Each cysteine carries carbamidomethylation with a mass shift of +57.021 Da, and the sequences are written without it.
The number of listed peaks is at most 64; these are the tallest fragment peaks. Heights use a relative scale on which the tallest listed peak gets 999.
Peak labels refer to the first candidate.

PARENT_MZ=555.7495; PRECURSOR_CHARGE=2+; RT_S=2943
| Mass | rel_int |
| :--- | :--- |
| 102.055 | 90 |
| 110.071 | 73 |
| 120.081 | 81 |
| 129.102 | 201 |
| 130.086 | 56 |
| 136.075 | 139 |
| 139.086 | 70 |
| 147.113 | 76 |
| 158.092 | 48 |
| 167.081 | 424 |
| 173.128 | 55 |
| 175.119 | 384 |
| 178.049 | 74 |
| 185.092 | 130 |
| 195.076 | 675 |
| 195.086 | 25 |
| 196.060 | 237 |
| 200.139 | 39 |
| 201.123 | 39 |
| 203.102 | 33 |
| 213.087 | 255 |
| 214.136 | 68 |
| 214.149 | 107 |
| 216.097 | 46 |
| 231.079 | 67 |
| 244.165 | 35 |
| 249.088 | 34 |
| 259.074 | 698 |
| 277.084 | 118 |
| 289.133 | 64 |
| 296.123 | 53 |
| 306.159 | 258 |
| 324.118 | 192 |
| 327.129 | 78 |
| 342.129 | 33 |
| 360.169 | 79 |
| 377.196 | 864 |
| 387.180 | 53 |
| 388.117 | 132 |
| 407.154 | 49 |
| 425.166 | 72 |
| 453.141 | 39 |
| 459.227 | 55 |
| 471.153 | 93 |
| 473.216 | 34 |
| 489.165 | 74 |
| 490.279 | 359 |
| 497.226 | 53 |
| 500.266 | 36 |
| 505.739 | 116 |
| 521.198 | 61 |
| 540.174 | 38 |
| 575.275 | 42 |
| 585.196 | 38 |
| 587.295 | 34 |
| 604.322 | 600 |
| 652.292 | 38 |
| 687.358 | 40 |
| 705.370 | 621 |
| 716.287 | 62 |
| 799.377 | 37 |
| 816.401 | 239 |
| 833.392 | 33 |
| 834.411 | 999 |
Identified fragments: 175.119 is y1 +R, 306.159 is y2 +M, 377.196 is y3 +A, 490.279 is y4 +I, 604.322 is y5 +N, 705.370 is y6 +T, 834.411 is y7 +E, 277.084 is b2 +EM[+15.9949], 158.092 is y1-NH3, 289.133 is y2-NH3, 360.169 is y3-NH3, 587.295 is y5-NH3, 687.358 is y6-H2O, 816.401 is y7-H2O, 213.087 is b2-CH4SO, 259.074 is b2-H2O, 342.129 is b3-CH4SO, 388.117 is b3-H2O, 489.165 is b4-H2O, 716.287 is b6-H2O, 102.055 is a1, 249.088 is a2, 216.097 is TN internal
Possible sequences:
- EM[+15.9949]ETNIAMR: 0.99
Theoretical neutral mass: 1109.4845 Da; Precursor error: -0.1 ppm; Explained intensity: 61%; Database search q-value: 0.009; Neutral mass: 1109.484 Da; Order not shown by the fragments: E1-M2

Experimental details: Conditions of this sample: organism: microbial mat metagenome (Epsilon- and Gammaproteobacteria); material: filamentous microbial biofilm; setting: shallow-water marine gas vent, about 3 m depth; extract: total protein, Laemmli buffer and urea, in-gel trypsin digest; method: label-free nanoLC-MS/MS, C18, Q Exactive HF, data-dependent acquisition. The protease here was trypsin.